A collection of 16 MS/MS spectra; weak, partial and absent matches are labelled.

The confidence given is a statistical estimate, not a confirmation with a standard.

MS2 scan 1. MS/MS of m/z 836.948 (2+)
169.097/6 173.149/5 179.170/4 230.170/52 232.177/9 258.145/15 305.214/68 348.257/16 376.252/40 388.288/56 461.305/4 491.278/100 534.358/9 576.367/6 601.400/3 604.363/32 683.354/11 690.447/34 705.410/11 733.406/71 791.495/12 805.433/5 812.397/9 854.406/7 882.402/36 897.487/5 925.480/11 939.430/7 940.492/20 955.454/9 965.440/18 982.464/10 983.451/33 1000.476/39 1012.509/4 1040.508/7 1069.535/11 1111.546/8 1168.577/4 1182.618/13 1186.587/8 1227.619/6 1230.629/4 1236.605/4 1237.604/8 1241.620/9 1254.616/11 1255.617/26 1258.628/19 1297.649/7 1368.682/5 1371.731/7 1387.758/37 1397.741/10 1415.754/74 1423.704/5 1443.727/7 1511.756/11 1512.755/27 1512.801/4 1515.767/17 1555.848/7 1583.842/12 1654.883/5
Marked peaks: 491.278 [b2]; 1415.754 [b7]; 733.406 [b4]; 305.214 [whole tag]; 376.252 [b1]; 1387.758 [a7]; 882.402 [b5]; 690.447 [y4]; 983.451 [b6]; 604.363 [b3]; 940.492 [y6]; 965.440 [b6-H2O]; 348.257 [a1]; 258.145 [y3]; 1182.618 [y8]; 1583.842 [b9]; 791.495 [y5]; 1069.535 [y7]; 705.410 [a4]; 683.354 [C[+45.9877]TK[+304.2071] internal]; 1397.741 [b7-H2O]; 955.454 [a6]; 534.358 [TK[+304.2071] internal]; 812.397 [EC[+45.9877]TK[+304.2071] internal]; 1297.649 [y9]; 854.406 [a5]; 1555.848 [a9]; 169.097 [PA internal]; 576.367 [a3]; 1512.801 [b8]; 601.400 [K[+304.2071]PA internal]
Candidate peptides:
  [+304.2071]-ADLEC[+45.9877]TK[+304.2071]PAA (good, 90%)
From protein: Complement C3 (C3, P01027) | Precursor neutral mass: 1671.881 Da

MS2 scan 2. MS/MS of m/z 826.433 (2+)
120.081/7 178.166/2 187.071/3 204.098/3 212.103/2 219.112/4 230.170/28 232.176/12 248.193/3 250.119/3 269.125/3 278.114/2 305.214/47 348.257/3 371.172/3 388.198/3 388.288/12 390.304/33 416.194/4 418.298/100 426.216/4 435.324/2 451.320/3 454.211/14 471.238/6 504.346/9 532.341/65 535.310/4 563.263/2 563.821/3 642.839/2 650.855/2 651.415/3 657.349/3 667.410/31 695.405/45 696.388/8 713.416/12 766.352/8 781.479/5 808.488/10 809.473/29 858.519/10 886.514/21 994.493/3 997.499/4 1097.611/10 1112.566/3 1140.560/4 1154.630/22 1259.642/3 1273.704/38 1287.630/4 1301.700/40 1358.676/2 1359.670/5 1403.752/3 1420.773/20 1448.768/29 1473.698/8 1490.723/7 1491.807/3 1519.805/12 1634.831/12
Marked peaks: 305.214 [whole tag]; 1301.700 [b6]; 1273.704 [a6]; 1448.768 [b7]; 1154.630 [b5]; 886.514 [b2]; 1420.773 [a7]; 454.211 [b1]; 1519.805 [b8]; 858.519 [a2]; 1097.611 [b4]; 766.352 [y7]; 120.081 [imm. F]; 426.216 [a1]; 416.194 [PNGF internal]; 1491.807 [a8]; 204.098 [y2]; 187.071 [y2-NH3]; 269.125 [PNG internal]; 563.263 [PNGFF internal]; 642.839 [b6-NH3^2]
Candidate peptides:
  [+304.2071]-C[+45.9877]K[+304.2071]PNGFFAN (good, 85%)
From protein: Serglycin (Srgn, P13609) | Precursor neutral mass: 1650.851 Da

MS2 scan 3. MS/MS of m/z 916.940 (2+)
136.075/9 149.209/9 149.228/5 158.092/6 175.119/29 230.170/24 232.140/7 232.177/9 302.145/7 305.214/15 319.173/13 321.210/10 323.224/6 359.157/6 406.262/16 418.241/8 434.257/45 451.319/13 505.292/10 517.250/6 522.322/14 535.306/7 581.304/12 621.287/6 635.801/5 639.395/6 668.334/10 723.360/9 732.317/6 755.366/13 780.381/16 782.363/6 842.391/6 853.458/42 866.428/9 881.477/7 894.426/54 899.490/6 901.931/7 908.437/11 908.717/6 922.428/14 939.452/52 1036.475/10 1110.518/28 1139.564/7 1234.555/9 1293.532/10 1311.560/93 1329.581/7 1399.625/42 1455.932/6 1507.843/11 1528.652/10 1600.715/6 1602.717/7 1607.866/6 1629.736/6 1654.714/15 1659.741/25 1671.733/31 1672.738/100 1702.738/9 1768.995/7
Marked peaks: 1311.560 [y12-NH3]; 894.426 [b5]; 939.452 [y9]; 434.257 [b1]; 1399.625 [y13]; 175.119 [y1]; 1110.518 [y11]; 406.262 [a1]; 780.381 [b4]; 305.214 [whole tag]; 922.428 [y9-NH3]; 319.173 [y3]; 755.366 [y7]; 581.304 [y5]; 908.437 [precursor-NH3^2]; 1036.475 [y10-NH3]; 668.334 [y6]; 505.292 [b2]; 136.075 [imm. Y]; 723.360 [b3]; 1234.555 [b9-H2O]; 866.428 [a5]; 418.241 [y4]; 302.145 [y3-NH3]; 232.140 [y2]; 158.092 [y1-NH3]; 842.391 [y8]; 621.287 [PSSSYV internal]; 359.157 [PSSS internal]
Candidate peptides:
  [TMTpro]-EAW[Dioxidation]GNPSSSYVSGR (good, 90%)
From protein: Selenocysteine lyase (Scly, Q9JLI6) | Precursor neutral mass: 1831.865 Da

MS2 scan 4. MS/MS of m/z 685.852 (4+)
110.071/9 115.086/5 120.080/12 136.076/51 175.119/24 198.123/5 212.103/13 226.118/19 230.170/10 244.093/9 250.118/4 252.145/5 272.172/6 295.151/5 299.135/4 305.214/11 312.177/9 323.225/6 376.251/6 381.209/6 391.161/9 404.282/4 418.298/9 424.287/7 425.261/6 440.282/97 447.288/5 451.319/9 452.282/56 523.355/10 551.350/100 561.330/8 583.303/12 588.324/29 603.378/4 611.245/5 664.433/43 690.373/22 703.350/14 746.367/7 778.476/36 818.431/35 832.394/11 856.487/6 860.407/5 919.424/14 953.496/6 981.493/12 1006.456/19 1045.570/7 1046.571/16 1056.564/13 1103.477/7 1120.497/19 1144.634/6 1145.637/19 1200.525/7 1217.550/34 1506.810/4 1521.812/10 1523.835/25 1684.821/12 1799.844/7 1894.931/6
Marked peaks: 551.350 [b2]; 452.282 [b1]; 136.076 [imm. Y]; 664.433 [b3]; 818.431 [b11^2]; 175.119 [y1]; 981.493 [b13^2]; 120.080 [imm. F]; 305.214 [whole tag]; 523.355 [a2]; 424.287 [a1]
Candidate peptides:
  [+304.2071]-FVLC[+45.9877]RPQLAEQYYDMLIER selected as M+3 (speculative, 35%)
Precursor neutral mass: 2739.379 Da (M+3 peak)

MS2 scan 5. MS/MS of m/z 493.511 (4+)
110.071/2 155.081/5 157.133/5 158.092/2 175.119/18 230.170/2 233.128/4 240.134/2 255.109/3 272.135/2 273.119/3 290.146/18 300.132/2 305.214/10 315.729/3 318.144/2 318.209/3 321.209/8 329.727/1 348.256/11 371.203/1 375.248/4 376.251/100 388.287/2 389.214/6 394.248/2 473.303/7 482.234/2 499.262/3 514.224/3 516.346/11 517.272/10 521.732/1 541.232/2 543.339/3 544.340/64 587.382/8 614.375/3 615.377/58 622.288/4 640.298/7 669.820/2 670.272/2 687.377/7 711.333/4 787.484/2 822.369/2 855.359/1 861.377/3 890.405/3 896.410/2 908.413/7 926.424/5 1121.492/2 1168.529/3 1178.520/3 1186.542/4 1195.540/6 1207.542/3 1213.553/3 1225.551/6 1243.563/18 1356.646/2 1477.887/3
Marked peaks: -
Candidate peptides: unknown
Precursor neutral mass: 1970.015 Da

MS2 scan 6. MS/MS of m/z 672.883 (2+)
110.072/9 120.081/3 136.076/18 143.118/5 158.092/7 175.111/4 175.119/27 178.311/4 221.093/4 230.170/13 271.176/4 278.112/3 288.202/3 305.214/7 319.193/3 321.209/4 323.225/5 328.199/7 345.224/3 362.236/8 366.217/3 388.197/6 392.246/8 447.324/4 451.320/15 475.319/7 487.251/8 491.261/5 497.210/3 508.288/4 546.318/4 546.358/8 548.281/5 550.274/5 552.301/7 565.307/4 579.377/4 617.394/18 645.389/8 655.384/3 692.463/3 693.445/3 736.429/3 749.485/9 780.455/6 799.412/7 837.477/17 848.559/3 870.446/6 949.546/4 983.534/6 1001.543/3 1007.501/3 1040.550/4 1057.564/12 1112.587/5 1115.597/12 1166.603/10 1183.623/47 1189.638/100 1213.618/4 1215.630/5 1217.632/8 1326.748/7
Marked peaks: 175.119 [y1]; 617.394 [b4]; 136.076 [imm. Y]; 837.477 [b6]; 1057.564 [b8]; 362.236 [b1]; 546.358 [b3]; 799.412 [y7]; 328.199 [y3-NH3]; 305.214 [whole tag]; 475.319 [b2]; 158.092 [y1-NH3]; 780.455 [b5]; 983.534 [y9]; 870.446 [y8]; 548.281 [y5-NH3]; 491.261 [y4-NH3]; 447.324 [a2]; 508.288 [y4]; 271.176 [y2-NH3]; 565.307 [y5]; 345.224 [y3]; 278.112 [GYG internal]; 288.202 [y2]
Candidate peptides:
  [TMTpro]-GLAAYGYGIR (firm, 99%)
Precursor neutral mass: 1343.751 Da

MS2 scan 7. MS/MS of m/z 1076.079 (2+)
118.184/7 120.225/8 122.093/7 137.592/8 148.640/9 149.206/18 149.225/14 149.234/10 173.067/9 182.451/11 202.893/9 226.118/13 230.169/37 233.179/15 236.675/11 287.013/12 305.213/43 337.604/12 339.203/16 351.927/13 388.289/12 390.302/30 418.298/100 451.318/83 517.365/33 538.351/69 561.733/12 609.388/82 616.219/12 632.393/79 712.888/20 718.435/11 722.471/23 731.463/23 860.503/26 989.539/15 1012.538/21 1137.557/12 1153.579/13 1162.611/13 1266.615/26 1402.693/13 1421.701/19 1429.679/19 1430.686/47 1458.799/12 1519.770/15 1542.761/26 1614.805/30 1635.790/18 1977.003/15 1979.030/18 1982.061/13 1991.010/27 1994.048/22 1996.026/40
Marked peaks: 418.298 [b1]; 451.318 [y1]; 609.388 [y3]; 632.393 [b3]; 538.351 [y2]; 305.213 [whole tag]; 517.365 [b2]; 390.302 [a1]; 1542.761 [b10]; 860.503 [b5]; 1266.615 [b8]; 722.471 [y4]; 731.463 [b4]; 1429.679 [b9]; 989.539 [b6]; 1519.770 [y10]; 1402.693 [y9-H2O]; 1162.611 [y7]
Candidate peptides:
  [TMTpro]-LVDVEEM[Dioxidation]NYLASK[TMTpro] (good, 90%)
From protein: Long-chain-fatty-acid--CoA ligase 1 (Acsl1, P41216) | Precursor neutral mass: 2150.143 Da

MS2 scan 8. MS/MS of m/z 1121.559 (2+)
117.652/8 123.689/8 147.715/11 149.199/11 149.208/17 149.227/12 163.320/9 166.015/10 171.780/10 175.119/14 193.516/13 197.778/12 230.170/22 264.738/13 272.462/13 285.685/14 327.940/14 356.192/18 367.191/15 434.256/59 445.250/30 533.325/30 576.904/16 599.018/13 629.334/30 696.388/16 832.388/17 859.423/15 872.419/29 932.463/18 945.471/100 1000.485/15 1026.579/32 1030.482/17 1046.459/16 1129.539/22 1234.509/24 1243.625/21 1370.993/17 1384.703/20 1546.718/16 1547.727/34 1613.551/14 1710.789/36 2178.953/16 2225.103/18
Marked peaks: 434.256 [b1]; 533.325 [b2]; 629.334 [y6]; 872.419 [y9]; 1129.539 [b7]; 356.192 [y3-NH3]; 1030.482 [b6]; 1546.718 [y15]; 696.388 [b3]; 859.423 [b4]; 1000.485 [y10]; 175.119 [y1]
Candidate peptides:
  [TMTpro]-EVYM[Dioxidation]GNVIQGGEGQAPTR (good, 90%)
From protein: Acetyl-CoA acetyltransferase, mitochondrial (Acat1, Q8QZT1) | Precursor neutral mass: 2241.103 Da

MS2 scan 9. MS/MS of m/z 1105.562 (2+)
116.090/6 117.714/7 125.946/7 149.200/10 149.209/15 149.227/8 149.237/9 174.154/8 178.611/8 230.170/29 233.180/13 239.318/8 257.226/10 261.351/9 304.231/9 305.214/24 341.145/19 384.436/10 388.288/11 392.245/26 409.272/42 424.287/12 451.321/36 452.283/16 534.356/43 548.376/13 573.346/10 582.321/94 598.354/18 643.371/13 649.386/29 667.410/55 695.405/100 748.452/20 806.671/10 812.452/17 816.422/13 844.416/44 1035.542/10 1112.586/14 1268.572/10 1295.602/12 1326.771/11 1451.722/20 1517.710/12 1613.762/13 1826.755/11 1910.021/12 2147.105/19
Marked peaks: 695.405 [b3]; 582.321 [b2]; 667.410 [a3]; 534.356 [y2-CH4SO]; 451.321 [y1]; 649.386 [y3-CH4SO]; 392.245 [b1]; 305.214 [whole tag]; 1451.722 [y10-CH4SO]; 748.452 [y4-CH4SO]; 341.145 [PQD internal]; 598.354 [y2]; 812.452 [y4]; 1035.542 [b6]; 1268.572 [b8-NH3]
Candidate peptides:
  [+304.2071]-SW[+3.9949]LPQDC[+45.9877]TLVDM[+15.9949]K[+304.2071] (tentative, 40%)
Precursor neutral mass: 2209.109 Da

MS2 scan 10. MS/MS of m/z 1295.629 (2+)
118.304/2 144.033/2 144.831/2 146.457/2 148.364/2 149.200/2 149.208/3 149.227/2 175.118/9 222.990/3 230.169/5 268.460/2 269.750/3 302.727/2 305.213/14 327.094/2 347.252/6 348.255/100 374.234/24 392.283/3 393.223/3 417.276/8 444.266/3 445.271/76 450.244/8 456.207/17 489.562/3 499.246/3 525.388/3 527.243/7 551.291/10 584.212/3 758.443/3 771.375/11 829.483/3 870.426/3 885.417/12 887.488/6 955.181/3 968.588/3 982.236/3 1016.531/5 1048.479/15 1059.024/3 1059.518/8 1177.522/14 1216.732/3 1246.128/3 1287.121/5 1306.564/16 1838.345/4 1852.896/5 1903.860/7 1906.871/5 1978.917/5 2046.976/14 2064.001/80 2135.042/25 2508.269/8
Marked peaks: 2064.001 [y15]; 2135.042 [y16]; 1306.564 [y11]; 1048.479 [y9]; 305.213 [whole tag]; 2046.976 [y15-NH3]; 1177.522 [y10]; 885.417 [y8]; 771.375 [y7]; 551.291 [y5]; 175.118 [y1]; 450.244 [y4]; 1059.518 [y16-NH3^2]; 887.488 [PNNK[+304.2071]E internal]; 1852.896 [y13]; 1016.531 [PNNK[+304.2071]EE internal]; 393.223 [y3]; 1059.024 [y16-H2O^2]; 758.443 [PNNK[+304.2071] internal]
Candidate peptides:
  [+304.2071]-C[+45.9877]APNNK[+304.2071]EEYNGYTGAFR selected as M+2 (good, 90%)
Precursor neutral mass: 2589.243 Da (M+2 peak)

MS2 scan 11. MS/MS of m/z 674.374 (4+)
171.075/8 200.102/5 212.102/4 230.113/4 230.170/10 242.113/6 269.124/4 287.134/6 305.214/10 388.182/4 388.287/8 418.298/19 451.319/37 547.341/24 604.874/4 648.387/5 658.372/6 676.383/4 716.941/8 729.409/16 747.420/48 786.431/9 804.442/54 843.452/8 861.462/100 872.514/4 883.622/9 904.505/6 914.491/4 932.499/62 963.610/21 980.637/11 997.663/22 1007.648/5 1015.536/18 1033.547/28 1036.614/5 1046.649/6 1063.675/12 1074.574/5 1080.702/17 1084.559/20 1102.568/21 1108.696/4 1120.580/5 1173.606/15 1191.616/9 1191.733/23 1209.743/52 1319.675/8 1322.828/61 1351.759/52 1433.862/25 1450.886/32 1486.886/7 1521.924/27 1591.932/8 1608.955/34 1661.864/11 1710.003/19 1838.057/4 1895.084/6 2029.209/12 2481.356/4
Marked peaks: 861.462 [b6]; 932.499 [b7]; 804.442 [b5]; 1209.743 [y5-CH4SO]; 747.420 [b4]; 451.319 [y1]; 1033.547 [b8]; 547.341 [b2]; 997.663 [y3]; 1102.568 [b9-H2O]; 418.298 [b1]; 1015.536 [b8-H2O]; 1080.702 [y4-CH4SO]; 729.409 [b4-H2O]; 1173.606 [b10-H2O]; 980.637 [y3-NH3]; 305.214 [whole tag]; 786.431 [b5-H2O]; 883.622 [y2]; 1191.616 [b10]; 843.452 [b6-H2O]; 1319.675 [b11]; 904.505 [a7]; 287.134 [SAQ internal]; 658.372 [b3-H2O]; 1120.580 [b9]; 200.102 [AQ internal]; 648.387 [a3]; 269.124 [SAQ-H2O internal]; 230.113 [GAT internal]; 676.383 [b3]; 212.102 [GAT-H2O internal]; 914.491 [b7-H2O]; 388.182 [TSAQ internal]
Candidate peptides:
  [TMTpro]-LEEAGGATSAQVEM[Oxidation]NK[TMTpro]K[TMTpro] selected as M+3 (tentative, 40%)
  [TMTpro]-LEEAGGATSAQ[Deamidated]VEM[Oxidation]NK[TMTpro]K[TMTpro] selected as M+2 (speculative, 35%)
  [TMTpro]-LEEAGGATSAQVEM[Oxidation]N[Deamidated]K[TMTpro]K[TMTpro] selected as M+2 (speculative, 10%)
Deamidation and a 13C precursor both add about 1 Da.
From protein: Myosin-8 (Myh8, P13542) | Precursor neutral mass: 2693.467 Da (M+3 peak)

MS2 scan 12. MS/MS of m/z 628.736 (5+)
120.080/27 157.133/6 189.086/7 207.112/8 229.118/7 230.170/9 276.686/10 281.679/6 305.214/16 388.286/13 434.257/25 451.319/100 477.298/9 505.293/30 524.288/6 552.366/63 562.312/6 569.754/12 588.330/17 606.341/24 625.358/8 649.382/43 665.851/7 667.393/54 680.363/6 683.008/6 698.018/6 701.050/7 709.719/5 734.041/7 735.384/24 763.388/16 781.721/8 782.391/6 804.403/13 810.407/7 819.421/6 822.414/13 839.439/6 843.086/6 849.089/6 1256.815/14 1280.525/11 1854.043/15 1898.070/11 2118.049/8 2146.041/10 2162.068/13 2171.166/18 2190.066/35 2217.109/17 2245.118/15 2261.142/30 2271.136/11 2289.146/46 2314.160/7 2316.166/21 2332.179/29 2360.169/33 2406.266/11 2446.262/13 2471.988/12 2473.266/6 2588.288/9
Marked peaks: 451.319 [y1]; 552.366 [y2]; 667.393 [y3]; 2289.146 [b18]; 649.382 [y3-H2O]; 2190.066 [b17]; 2360.169 [b19]; 505.293 [b2]; 2261.142 [a18]; 2332.179 [a19]; 120.080 [imm. F]; 434.257 [b1]; 606.341 [b3]; 735.384 [b4]; 2171.166 [y17]; 588.330 [b3-H2O]; 305.214 [whole tag]; 822.414 [b5]; 804.403 [b5-H2O]; 2162.068 [a17]; 1280.525 [b9]; 2271.136 [b18-H2O]; 276.686 [y2^2]; 2588.288 [b21]; 477.298 [a2]; 229.118 [LD internal]; 2473.266 [b20]
Candidate peptides:
  [TMTpro]-EATESFASDPILYRPVAVALDTK[TMTpro] with a calcium ion in place of two protons (+37.947 Da) (unlocalised) (good, 90%)
From protein: Pyruvate kinase PKM (Pkm, P52480) | Precursor neutral mass: 3138.644 Da

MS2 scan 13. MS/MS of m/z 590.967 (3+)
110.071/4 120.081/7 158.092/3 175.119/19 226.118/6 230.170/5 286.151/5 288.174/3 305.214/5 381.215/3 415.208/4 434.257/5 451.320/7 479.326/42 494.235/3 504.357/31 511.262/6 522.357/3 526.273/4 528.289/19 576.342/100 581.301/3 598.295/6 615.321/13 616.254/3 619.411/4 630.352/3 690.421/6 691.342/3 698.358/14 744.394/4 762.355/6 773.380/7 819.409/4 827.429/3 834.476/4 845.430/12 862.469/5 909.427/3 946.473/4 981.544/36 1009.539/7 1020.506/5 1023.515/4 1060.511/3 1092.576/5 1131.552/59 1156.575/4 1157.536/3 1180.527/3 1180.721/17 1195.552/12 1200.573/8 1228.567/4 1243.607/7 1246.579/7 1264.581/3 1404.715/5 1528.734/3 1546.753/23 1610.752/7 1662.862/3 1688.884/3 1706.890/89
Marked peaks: 576.342 [b2]; 1131.552 [y10-CH4SO]; 981.544 [a6]; 175.119 [y1]; 528.289 [y4]; 698.358 [y6-CH4SO]; 615.321 [y5]; 1195.552 [y10]; 845.430 [y7-CH4SO]; 1243.607 [b8]; 1246.579 [y11-CH4SO]; 1009.539 [b6]; 120.081 [imm. F]; 598.295 [y5-NH3]; 762.355 [y6]; 511.262 [y4-NH3]; 862.469 [b5]; 1404.715 [b10-CH4SO]; 305.214 [whole tag]; 1092.576 [b7-CH4SO]; 286.151 [y2-NH3]; 946.473 [y8-CH4SO]; 834.476 [a5]; 744.394 [b4-NH3]; 1156.575 [b7]; 158.092 [y1-NH3]; 381.215 [b4^2]; 630.352 [b3-NH3]; 909.427 [y7]; 1060.511 [y9-CH4SO]
Candidate peptides:
  [TMTpro]-RN[Deamidated]ANTFM[Oxidation]SPQQR (firm, 99%)
From protein: Matrix Gla protein (Mgp, P19788) | Precursor neutral mass: 1769.879 Da

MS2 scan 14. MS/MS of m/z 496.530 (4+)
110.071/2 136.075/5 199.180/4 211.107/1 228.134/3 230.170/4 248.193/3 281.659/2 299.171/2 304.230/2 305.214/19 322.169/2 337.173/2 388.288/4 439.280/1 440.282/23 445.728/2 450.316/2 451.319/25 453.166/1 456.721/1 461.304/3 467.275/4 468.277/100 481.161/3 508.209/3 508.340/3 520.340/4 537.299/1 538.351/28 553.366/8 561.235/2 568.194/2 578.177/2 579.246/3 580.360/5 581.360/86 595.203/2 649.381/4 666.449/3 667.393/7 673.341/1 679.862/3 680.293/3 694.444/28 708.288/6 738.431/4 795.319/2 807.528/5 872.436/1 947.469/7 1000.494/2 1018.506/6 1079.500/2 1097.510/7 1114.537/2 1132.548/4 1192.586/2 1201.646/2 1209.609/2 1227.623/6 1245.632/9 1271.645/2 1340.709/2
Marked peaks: -
Candidate peptides: unknown
Precursor neutral mass: 1982.091 Da

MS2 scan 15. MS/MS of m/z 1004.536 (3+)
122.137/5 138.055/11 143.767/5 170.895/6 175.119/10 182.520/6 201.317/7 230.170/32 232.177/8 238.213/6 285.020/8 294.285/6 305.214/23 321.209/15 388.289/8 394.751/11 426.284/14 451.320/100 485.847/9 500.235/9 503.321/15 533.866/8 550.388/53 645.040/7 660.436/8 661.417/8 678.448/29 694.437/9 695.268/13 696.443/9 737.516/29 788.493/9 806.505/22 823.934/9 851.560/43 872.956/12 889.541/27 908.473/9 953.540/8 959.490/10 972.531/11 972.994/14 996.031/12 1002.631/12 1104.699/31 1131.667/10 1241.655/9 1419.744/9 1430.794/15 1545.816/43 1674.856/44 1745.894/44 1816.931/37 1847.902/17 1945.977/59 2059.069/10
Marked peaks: 451.320 [y1]; 1945.977 [b14]; 550.388 [y2]; 1674.856 [b11]; 1745.894 [b12]; 851.560 [b2]; 1545.816 [b10]; 1816.931 [b13]; 1104.699 [b5]; 737.516 [b1]; 678.448 [y3]; 889.541 [y5-CH4SO]; 305.214 [whole tag]; 806.505 [y4]; 1430.794 [b9]; 503.321 [b4^2]; 426.284 [b2^2]; 1002.631 [y6-CH4SO]; 2059.069 [b15]; 1131.667 [y7-CH4SO]; 788.493 [y4-H2O]; 660.436 [y3-H2O]; 953.540 [y5]; 661.417 [y3-NH3]
Candidate peptides:
  [TMTpro]-K[TMTpro]NPGVGN[Ammonia-loss]GDDEAAELM[Oxidation]QQVK[TMTpro] (fair, 70%)
Precursor neutral mass: 3010.586 Da

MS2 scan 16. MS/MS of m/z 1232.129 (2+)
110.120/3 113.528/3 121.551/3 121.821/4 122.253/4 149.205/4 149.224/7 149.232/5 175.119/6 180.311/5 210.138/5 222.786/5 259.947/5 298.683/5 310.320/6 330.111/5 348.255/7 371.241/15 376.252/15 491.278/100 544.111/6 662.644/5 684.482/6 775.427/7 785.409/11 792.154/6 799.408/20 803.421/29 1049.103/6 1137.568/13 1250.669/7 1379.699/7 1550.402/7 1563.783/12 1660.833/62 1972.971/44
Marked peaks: 491.278 [b2]; 1660.833 [y14]; 1972.971 [y17]; 803.421 [b5]; 799.408 [y6-NH3]; 371.241 [y3]; 376.252 [b1]; 1137.568 [y9]; 1563.783 [y13]; 785.409 [b5-H2O]; 348.255 [a1]; 775.427 [a5]; 1379.699 [y11]; 175.119 [y1]
Candidate peptides:
  [TMTpro]-ADPSQPPSELGYTW[Dioxidation]NIPVR (good, 85%)
From protein: Glutamyl aminopeptidase (Enpep, P16406) | Precursor neutral mass: 2462.243 Da

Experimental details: Taxon: Mus musculus. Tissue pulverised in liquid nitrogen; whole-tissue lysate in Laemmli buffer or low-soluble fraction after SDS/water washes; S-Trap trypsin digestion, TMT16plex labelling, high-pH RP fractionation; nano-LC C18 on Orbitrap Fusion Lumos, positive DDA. The proteins underwent trypsin digestion. Run on Orbitrap Fusion Lumos.